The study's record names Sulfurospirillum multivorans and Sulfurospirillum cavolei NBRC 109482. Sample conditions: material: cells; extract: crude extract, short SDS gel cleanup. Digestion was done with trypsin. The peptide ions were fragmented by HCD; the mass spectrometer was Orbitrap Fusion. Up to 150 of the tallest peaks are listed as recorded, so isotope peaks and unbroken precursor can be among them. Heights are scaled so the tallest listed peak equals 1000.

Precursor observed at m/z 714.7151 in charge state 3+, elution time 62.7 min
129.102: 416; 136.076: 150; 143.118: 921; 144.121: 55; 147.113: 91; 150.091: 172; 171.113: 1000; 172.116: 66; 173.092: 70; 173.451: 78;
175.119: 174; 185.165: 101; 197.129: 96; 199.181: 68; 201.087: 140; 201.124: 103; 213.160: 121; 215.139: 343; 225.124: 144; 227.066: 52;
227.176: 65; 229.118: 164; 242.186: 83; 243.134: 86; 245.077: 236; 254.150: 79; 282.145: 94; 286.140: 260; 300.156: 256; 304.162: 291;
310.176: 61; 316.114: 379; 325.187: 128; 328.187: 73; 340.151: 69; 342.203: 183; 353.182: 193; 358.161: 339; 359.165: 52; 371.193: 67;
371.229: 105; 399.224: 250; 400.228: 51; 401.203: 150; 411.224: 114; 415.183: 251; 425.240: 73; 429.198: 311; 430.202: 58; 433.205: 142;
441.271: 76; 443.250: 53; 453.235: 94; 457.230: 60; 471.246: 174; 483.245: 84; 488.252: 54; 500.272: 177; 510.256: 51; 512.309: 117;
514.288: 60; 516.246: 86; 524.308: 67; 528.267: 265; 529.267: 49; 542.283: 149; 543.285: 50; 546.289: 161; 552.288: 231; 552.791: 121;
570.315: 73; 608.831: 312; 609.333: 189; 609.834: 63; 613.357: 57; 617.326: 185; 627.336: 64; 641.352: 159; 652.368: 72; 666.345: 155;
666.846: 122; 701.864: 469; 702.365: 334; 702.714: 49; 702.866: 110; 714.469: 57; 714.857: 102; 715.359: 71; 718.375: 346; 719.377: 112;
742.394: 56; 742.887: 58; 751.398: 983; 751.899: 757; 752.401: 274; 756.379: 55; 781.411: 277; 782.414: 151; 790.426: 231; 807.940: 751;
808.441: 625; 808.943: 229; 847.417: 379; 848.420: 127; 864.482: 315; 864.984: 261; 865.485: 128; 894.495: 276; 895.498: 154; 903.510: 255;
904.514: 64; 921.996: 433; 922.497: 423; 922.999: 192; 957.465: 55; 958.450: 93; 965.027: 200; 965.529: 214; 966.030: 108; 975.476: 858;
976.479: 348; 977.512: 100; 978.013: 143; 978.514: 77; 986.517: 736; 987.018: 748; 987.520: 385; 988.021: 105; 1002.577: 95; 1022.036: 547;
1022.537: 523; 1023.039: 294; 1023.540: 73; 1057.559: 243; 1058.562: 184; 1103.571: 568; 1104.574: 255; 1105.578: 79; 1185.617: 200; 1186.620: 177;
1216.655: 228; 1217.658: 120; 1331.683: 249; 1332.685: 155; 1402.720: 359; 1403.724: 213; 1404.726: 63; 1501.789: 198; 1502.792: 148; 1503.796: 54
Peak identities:
ion	m/z
y1 +R	175.12
y2 +E	304.16
y3 +E	433.21
y4 +L	546.29
y5 +A	617.33
y6 +T	718.38
y7 +E	847.42
y8 +Q	975.48
y9 +K	1103.57
y9++	552.29
y10 +I	1216.66
y10++	608.83
y11 +D	1331.68
y11++	666.35
y12 +A	1402.72
y12++	701.86
y13 +V	1501.79
y13++	751.40
y14++ +I	807.94
y15++ +L	864.48
y16++ +D	922.00
y17++ +E	986.52
y18++ +A	1022.04
b2 +VA	171.11
b3 +E	300.16
b4 +D	415.18
b5 +L	528.27
b6 +I	641.35
y8-H2O	957.47
y8-NH3	958.45
y13-H2O++	742.39
y13-NH3++	742.89
y17-H2O++	977.51
b3-H2O	282.15
b5-H2O	510.26
a2	143.12
a5	500.27
a6	613.36
internal TA	173.09
internal IV-CO	185.17
internal LI-CO	199.18
internal AE	201.09
internal DL-CO	201.12
internal IV	213.16
internal LE-CO	215.14
internal LE-H2O	225.12
internal ED-H2O	227.07
internal LI	227.18
internal DL	229.12
internal IK	242.19
internal LE	243.13
internal ED	245.08
internal VAD	286.14
internal AED	316.11
internal EDL-H2O	340.15
internal DLI	342.20
internal EDL	358.16
internal IVAD	399.22
internal AEDL	429.20
internal DLIV	441.27
internal EDLI	471.25
a2 isotope	144.12
b2 isotope	172.12
internal EDL isotope	359.17
internal IVAD isotope	400.23
internal AEDL isotope	430.20
b5 isotope	529.27
y9++ isotope	552.79
y10++ isotope	609.33
y10++ 2nd isotope	609.83
y11++ isotope	666.85
y12++ isotope	702.37
y12++ 2nd isotope	702.87
y6 isotope	719.38
y13++ isotope	751.90
y13++ 2nd isotope	752.40
y14++ isotope	808.44
y14++ 2nd isotope	808.94
y7 isotope	848.42
y15++ isotope	864.98
y15++ 2nd isotope	865.49
y16++ isotope	922.50
y16++ 2nd isotope	923.00
y8 isotope	976.48
y17-H2O++ isotope	978.01
y17-H2O++ 2nd isotope	978.51
y17++ isotope	987.02
y17++ 2nd isotope	987.52
y17++ 3rd isotope	988.02
y18++ isotope	1022.54
y18++ 2nd isotope	1023.04
y18++ 3rd isotope	1023.54
y9 isotope	1104.57
y9 2nd isotope	1105.58
y10 isotope	1217.66
y11 isotope	1332.69
y12 isotope	1403.72
y12 2nd isotope	1404.73
y13 isotope	1502.79
y13 2nd isotope	1503.80
Suggested sequence: VAEDLIVADIKQETALEER
Certainty: confident
PTMs: none
Formula: C92H156N24O34
Monoisotopic mass: 2141.1216 Da
Precursor mass error: +0.9 ppm
Cleavages seen: 18 of 18
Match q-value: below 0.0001
Observed mass: 2141.123 Da
Order not fixed by the main ion series: none